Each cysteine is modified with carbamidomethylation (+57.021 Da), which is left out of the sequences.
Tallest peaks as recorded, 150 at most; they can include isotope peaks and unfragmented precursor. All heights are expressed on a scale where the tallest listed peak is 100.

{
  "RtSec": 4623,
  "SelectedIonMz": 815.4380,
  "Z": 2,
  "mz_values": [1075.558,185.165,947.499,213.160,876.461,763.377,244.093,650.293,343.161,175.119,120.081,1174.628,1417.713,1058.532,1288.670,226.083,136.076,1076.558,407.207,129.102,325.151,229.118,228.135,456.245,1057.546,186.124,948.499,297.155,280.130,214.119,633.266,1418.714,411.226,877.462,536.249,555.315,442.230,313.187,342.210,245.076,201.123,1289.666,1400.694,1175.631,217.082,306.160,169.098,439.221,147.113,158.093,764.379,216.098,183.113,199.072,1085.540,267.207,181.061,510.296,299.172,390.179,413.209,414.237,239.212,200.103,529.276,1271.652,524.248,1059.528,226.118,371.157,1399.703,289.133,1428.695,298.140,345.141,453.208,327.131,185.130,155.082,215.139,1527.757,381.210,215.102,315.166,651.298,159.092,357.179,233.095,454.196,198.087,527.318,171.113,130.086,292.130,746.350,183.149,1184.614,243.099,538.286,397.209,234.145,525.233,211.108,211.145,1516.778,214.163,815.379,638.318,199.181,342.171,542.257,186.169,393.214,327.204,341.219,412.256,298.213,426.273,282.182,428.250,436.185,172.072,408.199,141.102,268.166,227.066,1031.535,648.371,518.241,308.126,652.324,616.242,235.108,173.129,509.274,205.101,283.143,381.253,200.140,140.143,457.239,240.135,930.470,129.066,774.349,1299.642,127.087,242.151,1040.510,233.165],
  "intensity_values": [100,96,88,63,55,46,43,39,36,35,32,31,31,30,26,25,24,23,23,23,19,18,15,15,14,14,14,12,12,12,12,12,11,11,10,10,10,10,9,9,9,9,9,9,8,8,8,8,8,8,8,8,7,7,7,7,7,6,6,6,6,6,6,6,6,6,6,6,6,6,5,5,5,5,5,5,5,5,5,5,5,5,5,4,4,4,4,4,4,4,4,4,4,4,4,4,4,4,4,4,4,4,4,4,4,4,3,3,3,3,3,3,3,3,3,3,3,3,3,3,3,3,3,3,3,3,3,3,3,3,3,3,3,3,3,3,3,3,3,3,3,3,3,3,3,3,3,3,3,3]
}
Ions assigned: 175.119: y1, 306.160: y2, 407.207: y3, 536.249: y4, 650.293: y5, 763.377: y6, 876.461: y7, 947.499: y8, 1075.558: y9, 538.286: y9 2+, 1174.628: y10, 1288.670: y11, 1417.713: y12, 1516.778: y13, 213.160: b2, 456.245: b4, 555.315: b5, 158.093: y1-NH3, 289.133: y2-NH3, 390.179: y3-NH3, 518.241: y4-H2O, 633.266: y5-NH3, 746.350: y6-NH3, 930.470: y8-NH3, 1057.546: y9-H2O, 1058.532: y9-NH3, 529.276: y9-H2O 2+, 1271.652: y11-NH3, 1399.703: y12-H2O, 1400.694: y12-NH3, 439.221: b4-NH3, 185.165: a2, 428.250: a4, 527.318: a5, 185.130: internal-AL, 186.124: internal-NV-CO, 200.103: internal-QA, 200.140: internal-VQ-CO, 201.123: internal-VE-CO, 205.101: internal-TM-CO, 211.108: internal-VE-H2O, 214.119: internal-NV, 216.098: internal-EN-CO, 226.083: internal-EN-H2O, 228.135: internal-VQ, 229.118: internal-VE, 233.095: internal-TM, 244.093: internal-EN, 298.213: internal-ALI, 299.172: internal-VQA, 313.187: internal-QAL, 325.151: internal-VEN-H2O, 327.131: internal-NET-H2O, 341.219: internal-LIN, 343.161: internal-VEN, 345.141: internal-NET, 357.179: internal-INE, 412.256: internal-VQAL, 426.273: internal-QALI, 442.230: internal-VENV, 186.169: a2 isotope, 214.163: b2 isotope, 651.298: y5 isotope, 764.379: y6 isotope, 877.462: y7 isotope, 948.499: y8 isotope, 1059.528: y9-NH3 isotope, 1076.558: y9 isotope, 1175.631: y10 isotope, 1289.666: y11 isotope, 1418.714: y12 isotope
Match: IVENVQALINETMR
Confidence: 99%
Not ruled out: none in contention
Formula: C69H120N20O23S
Monoisotopic mass: 1628.8556 Da
Precursor error: +3.6 ppm
From protein: Large ribosomal subunit protein uL1 (rplA, Q73JJ4)
Residues: 181-194
Organism: Treponema denticola
Observed mass: 1628.861 Da
Order not shown by the fragments: none

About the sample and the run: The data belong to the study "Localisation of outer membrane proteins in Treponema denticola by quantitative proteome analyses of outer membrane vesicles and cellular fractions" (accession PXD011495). The biological material was derived from Treponema denticola ATCC 35405. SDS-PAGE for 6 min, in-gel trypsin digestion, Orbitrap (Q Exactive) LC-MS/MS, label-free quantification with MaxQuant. Protein cleavage by trypsin. The fragmentation method was HCD, and the measurements were made on Q Exactive.